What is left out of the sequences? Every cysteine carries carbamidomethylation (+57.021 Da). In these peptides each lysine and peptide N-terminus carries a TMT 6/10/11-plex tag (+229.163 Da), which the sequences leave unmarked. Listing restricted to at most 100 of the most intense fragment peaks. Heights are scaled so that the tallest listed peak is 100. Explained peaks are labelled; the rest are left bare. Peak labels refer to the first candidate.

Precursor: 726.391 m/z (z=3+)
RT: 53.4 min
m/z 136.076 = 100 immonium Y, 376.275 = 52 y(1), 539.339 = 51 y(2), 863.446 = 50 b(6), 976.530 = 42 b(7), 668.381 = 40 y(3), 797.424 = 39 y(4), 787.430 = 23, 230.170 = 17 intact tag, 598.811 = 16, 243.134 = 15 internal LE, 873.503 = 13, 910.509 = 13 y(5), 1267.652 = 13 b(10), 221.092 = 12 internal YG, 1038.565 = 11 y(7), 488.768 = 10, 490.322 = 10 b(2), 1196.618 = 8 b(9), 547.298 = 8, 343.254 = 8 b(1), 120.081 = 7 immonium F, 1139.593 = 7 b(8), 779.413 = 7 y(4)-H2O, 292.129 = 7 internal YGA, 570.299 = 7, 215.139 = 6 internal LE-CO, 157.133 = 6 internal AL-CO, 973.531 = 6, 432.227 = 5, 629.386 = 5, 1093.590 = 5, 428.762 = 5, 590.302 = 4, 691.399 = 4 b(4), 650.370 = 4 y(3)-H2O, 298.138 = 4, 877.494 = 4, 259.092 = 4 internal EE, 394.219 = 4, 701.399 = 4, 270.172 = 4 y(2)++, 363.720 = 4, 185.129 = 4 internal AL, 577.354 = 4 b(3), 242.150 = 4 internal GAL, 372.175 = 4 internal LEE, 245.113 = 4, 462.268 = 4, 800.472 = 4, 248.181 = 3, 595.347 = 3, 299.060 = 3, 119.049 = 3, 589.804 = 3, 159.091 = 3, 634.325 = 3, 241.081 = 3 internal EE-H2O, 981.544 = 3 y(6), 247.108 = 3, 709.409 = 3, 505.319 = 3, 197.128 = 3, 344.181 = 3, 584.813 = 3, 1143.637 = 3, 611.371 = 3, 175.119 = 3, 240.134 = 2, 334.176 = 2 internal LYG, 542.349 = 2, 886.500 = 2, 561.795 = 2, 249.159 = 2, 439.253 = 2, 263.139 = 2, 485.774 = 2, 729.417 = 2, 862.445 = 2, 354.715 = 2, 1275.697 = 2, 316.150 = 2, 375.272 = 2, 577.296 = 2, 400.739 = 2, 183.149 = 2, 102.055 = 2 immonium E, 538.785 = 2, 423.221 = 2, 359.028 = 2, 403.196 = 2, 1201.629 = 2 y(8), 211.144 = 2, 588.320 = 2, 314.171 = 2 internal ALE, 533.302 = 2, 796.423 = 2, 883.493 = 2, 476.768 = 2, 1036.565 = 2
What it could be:
#1 LFSNGDLYGALEEYK (confidence 0.99)
Modified residues: only the fixed ones | Molecular formula: C95[13C]8H155N19[15N]2O30 | Calculated mass: 2176.1458 Da | Share of listed intensity explained: 70% | Backbone bonds with an ion: 13 of 14 | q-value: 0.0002 | Precursor neutral mass: 2176.151 Da

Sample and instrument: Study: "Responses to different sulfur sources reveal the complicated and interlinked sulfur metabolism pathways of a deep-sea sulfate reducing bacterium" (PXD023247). Taxonomy: Oceanidesulfovibrio marinus. The sample: run type: fraction series; strain: CS1; material: cells. Enzymatic digestion was performed using trypsin. Recorded with HCD fragmentation (instrument: Q Exactive Plus).